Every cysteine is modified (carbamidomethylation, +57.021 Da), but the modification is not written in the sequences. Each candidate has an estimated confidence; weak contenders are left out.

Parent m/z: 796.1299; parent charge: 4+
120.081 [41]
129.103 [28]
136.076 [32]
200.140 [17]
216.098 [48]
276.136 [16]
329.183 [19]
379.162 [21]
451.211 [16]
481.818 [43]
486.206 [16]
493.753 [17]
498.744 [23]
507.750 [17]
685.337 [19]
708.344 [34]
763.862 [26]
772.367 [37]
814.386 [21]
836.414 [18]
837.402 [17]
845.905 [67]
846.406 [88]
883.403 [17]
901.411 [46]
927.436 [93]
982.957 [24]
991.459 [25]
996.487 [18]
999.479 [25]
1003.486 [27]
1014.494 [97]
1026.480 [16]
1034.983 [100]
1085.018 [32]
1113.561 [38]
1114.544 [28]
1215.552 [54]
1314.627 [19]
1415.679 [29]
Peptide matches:
  AKEPCVESLVSQYFQTVTDYGKDLM(+15.99)EK, probability 99%
Chemical formula: C139H217N33O48S2; Precursor mass error: -2.8 ppm; Protein match: Apolipoprotein A-II (APOA2, P02652); Organism: Homo sapiens; Measured neutral mass: 3180.490 Da
Peak labels: 120.081 = imm F; 129.103 = y1-H2O; 136.076 = imm Y; 200.140 = b2; 216.098 = int SQ; 276.136 = int FQ; 329.183 = b3; 379.162 = int SQY; 451.211 = b8++; 498.744 = b9-H2O++; 507.750 = b9++; 685.337 = b6; 708.344 = y12++; 763.862 = y13-NH3++; 772.367 = y13++; 814.386 = b7; 836.414 = y7; 837.402 = y14-NH3++; 845.905 = y14++; 846.406 = y14++ iso1; 883.403 = b8-H2O; 901.411 = b8; 927.436 = y15++; 982.957 = y16-NH3++; 991.459 = y16++; 996.487 = b9-H2O; 999.479 = y8; 1014.494 = b9; 1026.480 = y17-NH3++; 1034.983 = y17++; 1113.561 = b10; 1215.552 = y10; 1314.627 = y11; 1415.679 = y12

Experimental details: This sample is of Homo sapiens origin. Frag. method: HCD.